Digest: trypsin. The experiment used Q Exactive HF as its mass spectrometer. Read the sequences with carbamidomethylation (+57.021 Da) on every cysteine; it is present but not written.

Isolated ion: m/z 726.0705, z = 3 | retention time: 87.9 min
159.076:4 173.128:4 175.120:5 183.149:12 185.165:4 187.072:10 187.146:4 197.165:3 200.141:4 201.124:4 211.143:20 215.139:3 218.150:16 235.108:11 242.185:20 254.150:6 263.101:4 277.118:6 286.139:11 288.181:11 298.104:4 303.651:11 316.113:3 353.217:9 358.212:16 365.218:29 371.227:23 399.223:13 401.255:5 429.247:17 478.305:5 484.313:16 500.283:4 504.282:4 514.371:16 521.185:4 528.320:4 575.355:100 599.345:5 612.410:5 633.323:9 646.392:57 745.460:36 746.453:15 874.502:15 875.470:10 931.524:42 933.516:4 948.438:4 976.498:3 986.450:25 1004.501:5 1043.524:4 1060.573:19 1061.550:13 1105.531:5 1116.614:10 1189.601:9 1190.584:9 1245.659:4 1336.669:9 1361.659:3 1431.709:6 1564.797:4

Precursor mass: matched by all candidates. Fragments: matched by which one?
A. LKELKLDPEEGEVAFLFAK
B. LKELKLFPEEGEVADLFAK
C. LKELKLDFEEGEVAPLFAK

C, peptide LKELKLDFEEGEVAPLFAK. b and y ions matched in the spectrum: 9 for A, 8 for B and 20 for C.

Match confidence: confident, 99%
Peak annotations: {"int. EG-CO": 159.076, "int. PL-CO": 183.149, "int. EG": 187.072, "y2-H2O": 200.141, "y2-NH3": 201.124, "int. PL": 211.143, "y2": 218.150, "int. DF-CO": 235.108, "b2": 242.185, "int. DF": 263.101, "int. FE": 277.118, "int. GEV": 286.139, "y5²⁺": 288.181, "int. EEG-H2O": 298.104, "int. EEG": 316.113, "b3-H2O": 353.217, "int. PLF": 358.212, "y3": 365.218, "b3": 371.227, "y8-NH3²⁺": 429.247, "y4": 478.305, "b4": 484.313, "int. KLDF": 504.282, "int. DFEE": 521.185, "y5": 575.355, "b5": 612.410, "y6": 646.392, "y7": 745.460, "y8": 874.502, "y9": 931.524, "y10-NH3": 1043.524, "y10": 1060.573, "b9": 1116.614, "y11": 1189.601, "b10": 1245.659, "y12": 1336.669, "b12": 1431.709, "y14": 1564.797}